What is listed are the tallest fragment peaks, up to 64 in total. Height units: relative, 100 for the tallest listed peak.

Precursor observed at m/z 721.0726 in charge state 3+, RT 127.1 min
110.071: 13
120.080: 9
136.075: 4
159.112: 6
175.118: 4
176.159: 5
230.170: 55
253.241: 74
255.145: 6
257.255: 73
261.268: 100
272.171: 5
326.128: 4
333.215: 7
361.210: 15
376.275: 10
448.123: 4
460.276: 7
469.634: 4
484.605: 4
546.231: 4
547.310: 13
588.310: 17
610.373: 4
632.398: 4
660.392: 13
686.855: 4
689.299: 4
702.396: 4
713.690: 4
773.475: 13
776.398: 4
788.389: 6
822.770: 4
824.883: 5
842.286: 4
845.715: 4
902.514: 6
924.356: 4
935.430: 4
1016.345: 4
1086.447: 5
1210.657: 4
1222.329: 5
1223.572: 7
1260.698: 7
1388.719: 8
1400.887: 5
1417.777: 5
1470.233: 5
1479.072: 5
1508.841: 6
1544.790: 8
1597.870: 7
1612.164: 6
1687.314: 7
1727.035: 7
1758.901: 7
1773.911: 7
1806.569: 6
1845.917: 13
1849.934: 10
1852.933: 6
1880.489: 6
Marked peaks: 230.170: tag ion; 588.310: y_5; 361.210: b_1; 547.310: b_3; 660.392: b_4; 773.475: b_5; 1388.719: y_10; 460.276: b_2; 1597.870: y_12-17; 333.215: a_1; 255.145: y_2-17; 902.514: b_6; 788.389: y_7; 272.171: y_2; 632.398: a_4; 175.118: y_1
Peptide: [TMT6plex]-MVSLIENK[TMT6plex]AESTQPR
Confidence in the match: 99%
Lower-ranked matches: none
Modified residues: a TMT 6/10/11-plex tag on the N-terminus and a TMT 6/10/11-plex tag on K8
Chemical formula: C87[13C]8H163N23[15N]2O29S
Intensity explained: 27%
Backbone bonds with an ion: 10 of 14
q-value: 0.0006
Protein match: 14-3-3 protein epsilon (MGAL_10B073787, A0A8B6CCD5)
Residues: 69-83
Organism: Mytilus galloprovincialis
Order not shown by the fragments: N7-K8, A9-E10, S11-Q13

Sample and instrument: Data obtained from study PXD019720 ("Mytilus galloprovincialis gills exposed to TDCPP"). The sample material stems from Mytilus galloprovincialis. The sample: run type: fraction series; material: gills; mixed conditions: control, solvent control (acetone) and TDCPP 10 µg/L at 7 and 28 days; extract: high pH reversed-phase peptide fraction; fraction: fraction 7. The peptides result from digestion with trypsin. Data were collected on LTQ Orbitrap Elite.